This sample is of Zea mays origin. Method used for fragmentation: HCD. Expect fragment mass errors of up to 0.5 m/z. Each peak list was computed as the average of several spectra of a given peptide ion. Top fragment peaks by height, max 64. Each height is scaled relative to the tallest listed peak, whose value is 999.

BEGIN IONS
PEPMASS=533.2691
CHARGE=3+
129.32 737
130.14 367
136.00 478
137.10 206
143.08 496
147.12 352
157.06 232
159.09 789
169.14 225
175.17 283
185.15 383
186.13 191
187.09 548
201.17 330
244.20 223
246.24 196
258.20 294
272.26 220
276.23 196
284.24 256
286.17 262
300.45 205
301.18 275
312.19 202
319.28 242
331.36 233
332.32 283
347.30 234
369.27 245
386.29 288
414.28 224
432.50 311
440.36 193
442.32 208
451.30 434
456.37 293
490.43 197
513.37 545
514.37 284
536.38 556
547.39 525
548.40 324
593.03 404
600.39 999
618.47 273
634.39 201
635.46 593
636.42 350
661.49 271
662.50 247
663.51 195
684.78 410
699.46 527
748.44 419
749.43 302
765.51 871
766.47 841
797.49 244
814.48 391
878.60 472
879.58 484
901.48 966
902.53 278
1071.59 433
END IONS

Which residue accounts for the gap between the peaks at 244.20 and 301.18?
A gap of 56.98 fits glycine (G), residue mass 57.02.

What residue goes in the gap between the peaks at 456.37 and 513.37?
For a gap of 57.00, the match is glycine (G), with residue mass 57.02.

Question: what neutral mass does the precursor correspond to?
Neutral mass = 3 × (m/z − 1.00728) = 1596.785 Da.

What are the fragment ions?
175.17 y1; 319.28 y3; 456.37 y4; 513.37 y5; 600.39 y6; 699.46 y7; 814.48 y8; 272.26 y8^3; 901.48 y9; 451.30 y9^2; 1071.59 y11; 536.38 y11^2; 593.03 y12^2; 244.20 b3; 301.18 b4; 414.28 b5; 797.49 y8-NH3; 386.29 a5; 902.53 y9+i

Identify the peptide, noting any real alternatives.
GADGLIGLSDVSGHGSR, 0.99

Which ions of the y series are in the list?
y1, y3, y4, y5, y6, y7, y8, y9, y11 and y12.

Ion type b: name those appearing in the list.
b3, b4 and b5.

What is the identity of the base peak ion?
The m/z 600.39 peak is y6, meaning the last 6 residues (SGHGSR), charge 1+.

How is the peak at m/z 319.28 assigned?
m/z 319.28 is assigned as y3, that is, the last 3 residues (GSR), charge 1+.